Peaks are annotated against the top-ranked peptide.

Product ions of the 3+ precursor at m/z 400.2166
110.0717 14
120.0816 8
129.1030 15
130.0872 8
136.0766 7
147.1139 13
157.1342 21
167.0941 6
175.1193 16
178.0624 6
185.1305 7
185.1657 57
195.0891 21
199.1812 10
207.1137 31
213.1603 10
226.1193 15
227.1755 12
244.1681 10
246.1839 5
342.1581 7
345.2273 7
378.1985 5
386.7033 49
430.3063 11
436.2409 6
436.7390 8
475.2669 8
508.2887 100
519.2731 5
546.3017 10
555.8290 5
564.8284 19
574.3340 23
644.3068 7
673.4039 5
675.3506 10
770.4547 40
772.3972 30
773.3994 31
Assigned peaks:
mz,ion
175.1193,y1
345.2273,y3
574.3340,y6
673.4039,y7
770.4547,y8
207.1137,a2
342.1581,internal-FGH
110.0717,imm(H)
120.0816,imm(F)
Rank 1: SFGHPVGATGLR, probability 90%
Modifications: none; Molecular formula: C53H83N17O15; Monoisotopic mass: 1197.6255 Da; Precursor mass error: +2.1 ppm; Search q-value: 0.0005; Source protein: Non-specific lipid-transfer protein (DEACI_1866, A0A8S0VWT5); Residues: 335-346; Neutral mass: 1197.628 Da; Stretches of unproven order: S1-H4, G7-T9, G10-L11

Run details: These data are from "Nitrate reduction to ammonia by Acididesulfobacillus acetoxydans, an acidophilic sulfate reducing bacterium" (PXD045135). Derived from Acididesulfobacillus acetoxydans. The sample: strain: DSM 29876; material: cells; medium: anoxic basal medium with glycerol and yeast extract; time: mid-exponential phase; treatment: sulfate as electron acceptor (20 mM sulfate). Cleaved with trypsin. For these measurements the instrument was Orbitrap Exploris 480 and fragmentation was done by HCD.